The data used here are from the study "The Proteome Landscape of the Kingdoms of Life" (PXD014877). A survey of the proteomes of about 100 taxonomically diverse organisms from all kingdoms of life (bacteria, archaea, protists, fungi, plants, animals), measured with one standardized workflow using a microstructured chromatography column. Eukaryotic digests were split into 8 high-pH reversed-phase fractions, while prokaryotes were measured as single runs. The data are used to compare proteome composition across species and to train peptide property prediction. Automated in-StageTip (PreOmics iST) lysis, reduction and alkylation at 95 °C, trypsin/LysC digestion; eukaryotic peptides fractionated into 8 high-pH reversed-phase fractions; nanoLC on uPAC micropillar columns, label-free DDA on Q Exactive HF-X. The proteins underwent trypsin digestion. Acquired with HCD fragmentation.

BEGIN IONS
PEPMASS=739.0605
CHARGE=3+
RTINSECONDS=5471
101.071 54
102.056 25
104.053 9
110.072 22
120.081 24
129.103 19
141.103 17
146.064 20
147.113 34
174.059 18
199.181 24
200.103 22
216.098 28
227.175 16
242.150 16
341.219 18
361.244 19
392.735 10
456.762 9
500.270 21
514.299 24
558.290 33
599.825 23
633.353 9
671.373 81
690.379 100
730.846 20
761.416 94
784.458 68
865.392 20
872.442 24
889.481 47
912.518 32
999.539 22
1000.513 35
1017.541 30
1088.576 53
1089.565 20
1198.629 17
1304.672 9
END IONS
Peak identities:
m/z 147.113: y1 +K
m/z 361.244: y3 +TL
m/z 633.353: y6 +GSQ
m/z 690.379: y7 +G
m/z 761.416: y8 +A
m/z 889.481: y9 +Q
m/z 1017.541: y10 +Q
m/z 1088.576: y11 +A
m/z 558.290: b5
m/z 671.373: b6 +L
m/z 784.458: b7 +L
m/z 392.735: b7++
m/z 912.518: b8 +Q
m/z 456.762: b8++
m/z 999.539: b9 +S
m/z 500.270: b9++
m/z 1198.629: b11 +QA
m/z 599.825: b11++
m/z 129.103: y1-H2O
m/z 872.442: y9-NH3
m/z 1000.513: y10-NH3
m/z 199.181: internal LL-CO
m/z 200.103: internal QA
m/z 216.098: internal QS
m/z 227.175: internal LL
m/z 242.150: internal LQ
m/z 101.071: Q immonium
m/z 102.056: E immonium
Sequence: K[+57.0215]TAAELLQSQAQQAGGSQTLK
Reliability: 40%
Could also be: KTAAE[+57.0215]LLQSQAQQAGGSQTLK (confidence 20%); [+57.0215]-KTAAELLQSQAQQAGGSQTLK (confidence 10%)
The doubt is over which residue is modified.
Neutral mass: 2214.160 Da